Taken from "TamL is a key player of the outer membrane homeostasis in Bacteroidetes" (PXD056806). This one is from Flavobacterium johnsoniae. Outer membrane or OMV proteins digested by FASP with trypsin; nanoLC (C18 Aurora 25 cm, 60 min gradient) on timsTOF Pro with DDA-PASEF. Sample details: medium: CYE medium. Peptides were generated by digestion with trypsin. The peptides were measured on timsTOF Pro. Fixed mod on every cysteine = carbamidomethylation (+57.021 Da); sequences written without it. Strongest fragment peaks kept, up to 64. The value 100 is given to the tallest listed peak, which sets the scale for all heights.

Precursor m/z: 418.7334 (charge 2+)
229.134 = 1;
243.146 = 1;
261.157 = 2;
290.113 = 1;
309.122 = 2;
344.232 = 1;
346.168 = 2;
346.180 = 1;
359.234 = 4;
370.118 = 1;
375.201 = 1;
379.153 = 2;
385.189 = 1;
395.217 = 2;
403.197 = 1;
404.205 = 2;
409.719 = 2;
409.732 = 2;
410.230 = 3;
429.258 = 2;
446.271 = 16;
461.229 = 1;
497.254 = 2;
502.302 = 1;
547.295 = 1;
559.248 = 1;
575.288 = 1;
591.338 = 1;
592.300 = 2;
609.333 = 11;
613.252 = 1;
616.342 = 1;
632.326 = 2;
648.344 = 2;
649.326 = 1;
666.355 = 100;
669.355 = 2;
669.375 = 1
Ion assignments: y3 (359.23), y4 (446.27), y5 (609.33), y6 (666.36), y2-17 (229.13), y5-17 (592.30), y6-18 (648.34), y6-17 (649.33), prec-18(2+) (409.73), prec-17(2+) (410.23)
Rank 1: GIGYSLAR
Confidence in the match: near certain
PTMs: none
Chemical formula: C37H61N11O11
Mass error: -3.5 ppm
Matched intensity: 77%
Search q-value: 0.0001
Order not fixed by the main ion series: G1-I2, L6-R8